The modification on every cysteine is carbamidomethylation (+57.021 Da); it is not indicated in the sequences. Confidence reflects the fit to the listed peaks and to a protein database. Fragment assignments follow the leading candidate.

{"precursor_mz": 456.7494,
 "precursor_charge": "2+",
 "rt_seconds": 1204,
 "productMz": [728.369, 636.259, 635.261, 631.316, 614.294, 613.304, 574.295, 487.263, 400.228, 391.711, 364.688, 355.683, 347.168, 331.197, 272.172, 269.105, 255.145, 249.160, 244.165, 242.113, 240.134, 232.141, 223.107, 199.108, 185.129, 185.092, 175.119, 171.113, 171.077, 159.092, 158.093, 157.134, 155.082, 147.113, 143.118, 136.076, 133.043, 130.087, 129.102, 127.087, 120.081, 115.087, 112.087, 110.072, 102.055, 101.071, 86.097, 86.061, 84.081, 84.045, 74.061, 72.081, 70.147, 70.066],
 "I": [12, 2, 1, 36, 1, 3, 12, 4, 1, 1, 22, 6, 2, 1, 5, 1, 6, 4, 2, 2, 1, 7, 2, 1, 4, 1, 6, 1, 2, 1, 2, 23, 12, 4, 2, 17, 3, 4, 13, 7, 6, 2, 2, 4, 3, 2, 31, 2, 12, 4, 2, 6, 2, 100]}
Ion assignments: 70.07 P immonium | 631.32 y6 | 86.10 L/I immonium | 157.13 a2 | 364.69 y7++ | 155.08 int(PG) | 728.37 y7 | 574.30 y5 | 127.09 int(PG-CO) | 255.15 y2-NH3 | 355.68 y7-H2O++ | 175.12 y1 | 272.17 y2 | 185.13 b2 | 487.26 y4 | 84.05 Q-NH3 immonium | 613.30 y6-H2O | 242.11 int(PGS) | 101.07 Q immonium | 112.09 R-NH3 immonium | 158.09 y1-NH3 | 400.23 y3 | 614.29 y6-NH3
Candidate: ALPGSSQPR (0.99)
Molecular formula: C38H65N13O13 | Theoretical neutral mass: 911.4825 Da | Precursor error: +1.9 ppm | Backbone bonds with an ion: 7 of 8 | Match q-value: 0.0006 | From protein: LIM domain-binding protein 3 (LDB3, O75112) | Organism: Homo sapiens | Neutral mass: 911.484 Da | Stretches of unproven order: A1-L2

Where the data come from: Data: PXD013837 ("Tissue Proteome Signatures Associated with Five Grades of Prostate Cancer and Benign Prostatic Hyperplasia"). Sample from Homo sapiens. For digestion, trypsin was used. Precursors were fragmented using HCD; instrument: Q Exactive.